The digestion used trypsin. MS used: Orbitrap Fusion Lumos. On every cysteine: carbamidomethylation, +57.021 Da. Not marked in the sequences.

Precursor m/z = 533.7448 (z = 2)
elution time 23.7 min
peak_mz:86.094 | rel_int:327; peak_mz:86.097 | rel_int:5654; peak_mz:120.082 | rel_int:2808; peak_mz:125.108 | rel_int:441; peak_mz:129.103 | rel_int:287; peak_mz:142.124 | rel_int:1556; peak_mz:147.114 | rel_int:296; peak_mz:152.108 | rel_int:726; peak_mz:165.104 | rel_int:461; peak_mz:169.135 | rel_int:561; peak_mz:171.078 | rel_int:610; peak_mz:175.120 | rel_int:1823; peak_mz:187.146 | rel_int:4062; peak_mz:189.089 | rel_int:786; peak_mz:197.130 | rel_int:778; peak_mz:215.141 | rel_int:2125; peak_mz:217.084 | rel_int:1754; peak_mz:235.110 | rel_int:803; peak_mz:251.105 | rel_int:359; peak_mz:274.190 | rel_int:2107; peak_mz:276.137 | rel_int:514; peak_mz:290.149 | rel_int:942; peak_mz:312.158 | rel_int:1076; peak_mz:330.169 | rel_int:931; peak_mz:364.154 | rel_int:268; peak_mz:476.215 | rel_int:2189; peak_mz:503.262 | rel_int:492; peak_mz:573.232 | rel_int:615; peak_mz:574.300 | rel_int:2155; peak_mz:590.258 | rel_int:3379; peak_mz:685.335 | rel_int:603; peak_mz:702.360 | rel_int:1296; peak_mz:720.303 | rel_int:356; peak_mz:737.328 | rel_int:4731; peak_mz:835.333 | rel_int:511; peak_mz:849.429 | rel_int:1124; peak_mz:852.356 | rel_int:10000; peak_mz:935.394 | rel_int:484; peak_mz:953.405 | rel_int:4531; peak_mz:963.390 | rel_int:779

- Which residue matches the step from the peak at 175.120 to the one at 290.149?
  A difference of 115.029 is observed; it matches aspartate (D), residue mass 115.027.

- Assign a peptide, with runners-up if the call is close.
  LTDFNGEDR (99%)

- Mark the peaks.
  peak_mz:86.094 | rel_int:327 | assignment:?; peak_mz:86.097 | rel_int:5654 | assignment:imm(L/I); peak_mz:120.082 | rel_int:2808 | assignment:imm(F); peak_mz:125.108 | rel_int:441 | assignment:?; peak_mz:129.103 | rel_int:287 | assignment:?; peak_mz:142.124 | rel_int:1556 | assignment:?; peak_mz:147.114 | rel_int:296 | assignment:?; peak_mz:152.108 | rel_int:726 | assignment:?; peak_mz:165.104 | rel_int:461 | assignment:?; peak_mz:169.135 | rel_int:561 | assignment:?; peak_mz:171.078 | rel_int:610 | assignment:?; peak_mz:175.120 | rel_int:1823 | assignment:y1; peak_mz:187.146 | rel_int:4062 | assignment:a2; peak_mz:189.089 | rel_int:786 | assignment:?; peak_mz:197.130 | rel_int:778 | assignment:b2-H2O; peak_mz:215.141 | rel_int:2125 | assignment:b2; peak_mz:217.084 | rel_int:1754 | assignment:?; peak_mz:235.110 | rel_int:803 | assignment:?; peak_mz:251.105 | rel_int:359 | assignment:?; peak_mz:274.190 | rel_int:2107 | assignment:?; peak_mz:276.137 | rel_int:514 | assignment:?; peak_mz:290.149 | rel_int:942 | assignment:y2; peak_mz:312.158 | rel_int:1076 | assignment:b3-H2O; peak_mz:330.169 | rel_int:931 | assignment:b3; peak_mz:364.154 | rel_int:268 | assignment:?; peak_mz:476.215 | rel_int:2189 | assignment:y4; peak_mz:503.262 | rel_int:492 | assignment:?; peak_mz:573.232 | rel_int:615 | assignment:y5-NH3; peak_mz:574.300 | rel_int:2155 | assignment:?; peak_mz:590.258 | rel_int:3379 | assignment:y5; peak_mz:685.335 | rel_int:603 | assignment:?; peak_mz:702.360 | rel_int:1296 | assignment:?; peak_mz:720.303 | rel_int:356 | assignment:y6-NH3; peak_mz:737.328 | rel_int:4731 | assignment:y6; peak_mz:835.333 | rel_int:511 | assignment:y7-NH3; peak_mz:849.429 | rel_int:1124 | assignment:?; peak_mz:852.356 | rel_int:10000 | assignment:y7; peak_mz:935.394 | rel_int:484 | assignment:y8-H2O; peak_mz:953.405 | rel_int:4531 | assignment:y8; peak_mz:963.390 | rel_int:779 | assignment:?
Likely also present: TDFQANDVR, charge 2, m/z 533.25; its peaks: b2 = 217.084 | y2 = 274.190 | b3 = 364.154 | y4 = 503.262 | y5 = 574.300 | y6 = 702.360 | y7 = 849.429